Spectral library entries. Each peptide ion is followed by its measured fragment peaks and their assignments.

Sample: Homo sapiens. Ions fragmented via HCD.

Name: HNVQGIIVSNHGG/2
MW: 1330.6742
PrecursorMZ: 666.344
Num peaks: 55
110.071 999 imm H
127.059 23
134.501 23
136.075 35
150.597 27
167.056 46
171.081 28
173.031 28
186.123 32
195.087 34 internal-HG
201.105 40
205.867 35
207.088 147
225.042 42
235.081 158 b2-NH3
239.095 85
249.159 46
252.109 833 b2
270.120 367 y3
333.167 266 b3-H2O
341.019 44
351.178 280 b3
354.026 40
355.069 137
359.029 739
384.162 162 y4
429.089 91
429.280 37
471.194 238 y5
471.291 50
479.235 165 b4
570.264 283 y6
586.319 80
600.311 69 b11^2
621.337 58
649.338 314 b6
657.335 48 parent-H2O^2
657.830 258 parent-NH3^2
683.345 205 y7
714.316 54
762.424 156 b7
836.429 72 y9-NH3
853.450 262 y9
861.491 89 b8
948.504 62
964.486 185 y10-NH3
981.493 87
1045.554 67
1062.565 223 b10
1063.553 61 y11-NH3
1080.580 328 y11
1177.578 66
1194.615 184 y12
1205.583 71
1301.224 53
Match confidence: 0.99